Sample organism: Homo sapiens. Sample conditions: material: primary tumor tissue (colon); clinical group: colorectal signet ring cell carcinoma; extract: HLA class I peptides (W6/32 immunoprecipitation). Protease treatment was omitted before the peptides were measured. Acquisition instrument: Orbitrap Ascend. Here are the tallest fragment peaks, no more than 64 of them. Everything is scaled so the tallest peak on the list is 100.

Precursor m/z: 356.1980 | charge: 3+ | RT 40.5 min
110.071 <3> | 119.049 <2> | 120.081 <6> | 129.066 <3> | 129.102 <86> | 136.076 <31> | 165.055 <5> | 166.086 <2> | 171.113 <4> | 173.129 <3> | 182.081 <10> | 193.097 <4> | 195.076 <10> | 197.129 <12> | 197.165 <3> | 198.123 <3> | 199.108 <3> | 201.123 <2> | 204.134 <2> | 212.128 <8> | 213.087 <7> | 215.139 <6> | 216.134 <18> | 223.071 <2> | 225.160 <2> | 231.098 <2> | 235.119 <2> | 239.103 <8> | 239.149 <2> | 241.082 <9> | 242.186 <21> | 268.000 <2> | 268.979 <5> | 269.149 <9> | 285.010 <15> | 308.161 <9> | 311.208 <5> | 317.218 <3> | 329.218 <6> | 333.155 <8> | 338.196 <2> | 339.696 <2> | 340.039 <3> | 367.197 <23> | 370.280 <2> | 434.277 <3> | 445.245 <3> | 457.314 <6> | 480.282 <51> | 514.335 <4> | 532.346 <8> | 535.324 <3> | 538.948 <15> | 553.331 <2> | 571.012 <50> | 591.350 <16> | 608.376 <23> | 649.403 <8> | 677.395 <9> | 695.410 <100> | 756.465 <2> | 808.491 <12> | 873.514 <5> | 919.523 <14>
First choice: EEISKLKGY (confident)
Formula: C48H79N11O16 | Theoretical neutral mass: 1065.5706 Da | Precursor error: +1.4 ppm | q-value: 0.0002 | Protein match: Zinc finger E-box-binding homeobox 2 (ZEB2, O60315) | Species: Homo sapiens | Observed mass: 1065.572 Da
Fragment matches: 136.08 [immonium Y], 173.13 [IS-CO internal], 182.08 [y1], 198.12 [SK-H2O internal], 201.12 [IS internal], 216.13 [SK internal], 231.10 [a2], 239.10 [y2], 241.08 [b2-H2O], 242.19 [KL internal], 311.21 [ISK-H2O internal], 329.22 [ISK internal], 339.70 [y6-NH3++], 367.20 [y3], 370.28 [KLK internal], 457.31 [SKLK internal], 480.28 [y4], 591.35 [y5-NH3], 608.38 [y5], 677.40 [y6-H2O], 695.41 [y6], 808.49 [y7], 919.52 [y8-H2O]